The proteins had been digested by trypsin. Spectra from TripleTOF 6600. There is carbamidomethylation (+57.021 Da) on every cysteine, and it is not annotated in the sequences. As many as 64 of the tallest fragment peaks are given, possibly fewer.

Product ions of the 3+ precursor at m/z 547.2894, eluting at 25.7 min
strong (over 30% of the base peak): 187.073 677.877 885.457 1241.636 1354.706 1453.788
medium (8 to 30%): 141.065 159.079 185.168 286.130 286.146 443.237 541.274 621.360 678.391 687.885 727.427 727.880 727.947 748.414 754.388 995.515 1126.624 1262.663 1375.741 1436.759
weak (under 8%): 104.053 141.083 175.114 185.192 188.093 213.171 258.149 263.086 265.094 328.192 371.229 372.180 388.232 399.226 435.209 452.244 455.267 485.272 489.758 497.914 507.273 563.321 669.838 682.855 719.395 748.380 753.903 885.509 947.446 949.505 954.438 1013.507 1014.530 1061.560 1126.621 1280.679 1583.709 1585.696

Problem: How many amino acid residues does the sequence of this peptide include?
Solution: The peptide is 14 residues long.

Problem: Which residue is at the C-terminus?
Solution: That is arginine (R).

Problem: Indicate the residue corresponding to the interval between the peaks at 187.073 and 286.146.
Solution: Observed difference: 99.073. Matching residue: valine (V). Residue mass: 99.068.

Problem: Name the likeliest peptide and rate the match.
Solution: GEVLDLQHGQQFLR (0.99)

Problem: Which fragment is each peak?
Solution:
y10 1241.64
y12 1453.79
y11 1354.71
y11(2+) 677.88
b2 187.07
y7 885.46
y6 748.41
b3 286.15
a2 159.08
y12-NH3 1436.76
p-H2O(3+) 541.27
y12(2+) 727.43
y7(2+) 443.24
y8(2+) 507.27
y4 563.32
a3 258.15
y11(3+) 452.24
y12(3+) 485.27
y8 1013.51
y1 175.11
b9 949.51
b4 399.23
y9 1126.62
internal VLD 328.19
a4 371.23